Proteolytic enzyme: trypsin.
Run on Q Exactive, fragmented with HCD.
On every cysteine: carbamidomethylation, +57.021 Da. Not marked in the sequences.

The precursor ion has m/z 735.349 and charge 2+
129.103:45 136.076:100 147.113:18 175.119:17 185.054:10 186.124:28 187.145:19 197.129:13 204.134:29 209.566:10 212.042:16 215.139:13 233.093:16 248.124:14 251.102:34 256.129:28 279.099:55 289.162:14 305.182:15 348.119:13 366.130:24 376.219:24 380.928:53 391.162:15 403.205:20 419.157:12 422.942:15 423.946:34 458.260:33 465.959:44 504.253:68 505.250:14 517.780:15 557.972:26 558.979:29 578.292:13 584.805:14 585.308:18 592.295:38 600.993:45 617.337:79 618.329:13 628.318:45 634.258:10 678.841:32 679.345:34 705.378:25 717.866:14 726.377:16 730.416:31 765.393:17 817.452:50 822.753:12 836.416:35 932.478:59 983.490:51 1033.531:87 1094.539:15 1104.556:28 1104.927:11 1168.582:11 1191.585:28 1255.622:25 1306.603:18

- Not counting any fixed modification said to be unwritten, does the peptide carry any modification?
  Negative.

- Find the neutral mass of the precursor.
  It is 1468.683 Da, since (m/z − 1.00728) × 2 gives that value.

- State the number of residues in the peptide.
  Number of residues: 14.

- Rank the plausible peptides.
  1) YDSATDSLLTNGGR | 0.99

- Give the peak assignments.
  136.08 immonium Y
175.12 y1
187.15 int(LT-CO)
197.13 int(LT-H2O)
215.14 int(LT)
251.10 a2
279.10 b2
289.16 y3
348.12 b3-H2O
366.13 b3
403.21 y4
419.16 b4-H2O
504.25 y5
617.34 y6
730.42 y7
817.45 y8
932.48 y9
1033.53 y10
1104.56 y11
1191.59 y12

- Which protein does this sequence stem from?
  Bifunctional purine biosynthetic protein ADE5,7 (ADE57, P07244), residues 386 to 399.

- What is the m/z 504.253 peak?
  The peak at m/z 504.253 is assigned to y5, which represents the last 5 residues (TNGGR), charge 1+.